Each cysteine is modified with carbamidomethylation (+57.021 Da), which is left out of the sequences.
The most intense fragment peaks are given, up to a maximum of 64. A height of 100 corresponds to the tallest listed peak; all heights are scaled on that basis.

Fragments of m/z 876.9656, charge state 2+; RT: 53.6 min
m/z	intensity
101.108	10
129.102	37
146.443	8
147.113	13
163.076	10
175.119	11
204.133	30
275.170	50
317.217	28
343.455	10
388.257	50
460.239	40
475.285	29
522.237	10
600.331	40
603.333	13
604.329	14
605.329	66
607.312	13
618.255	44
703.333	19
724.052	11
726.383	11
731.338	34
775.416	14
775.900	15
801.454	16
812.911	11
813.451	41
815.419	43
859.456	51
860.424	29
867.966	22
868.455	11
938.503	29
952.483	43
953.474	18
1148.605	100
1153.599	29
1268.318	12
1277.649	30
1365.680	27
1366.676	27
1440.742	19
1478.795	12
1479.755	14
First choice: KALYEPVHGSAPDIAGK
Confidence in the match: very high, 99%
Close rivals: none
PTMs: none | Elemental formula: C79H125N21O24 | Precursor mass error: -2.3 ppm | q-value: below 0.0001
Peak annotations:
a1	101.108
y1-H2O	129.102
y1	147.113
y2	204.133
y3	275.170
y4	388.257
y6	600.331
b5	605.329
b15++	775.416
b7	801.454
y16++	812.911
y9	815.419
parent-H2O++	867.966
parent-NH3++	868.455
b8	938.503
y10	952.483
y12	1148.605
b11	1153.599
y13	1277.649
b13	1365.680
b13 M+1	1366.676

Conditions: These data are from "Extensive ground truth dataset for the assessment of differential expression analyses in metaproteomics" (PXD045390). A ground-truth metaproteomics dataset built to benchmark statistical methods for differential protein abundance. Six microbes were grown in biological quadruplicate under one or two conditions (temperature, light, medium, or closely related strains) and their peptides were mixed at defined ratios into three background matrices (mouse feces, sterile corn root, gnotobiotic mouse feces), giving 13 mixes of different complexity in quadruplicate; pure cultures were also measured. The peptides come from proteins digested with trypsin. Tandem mass spectra were obtained on Orbitrap Exploris 480 by means of HCD fragmentation.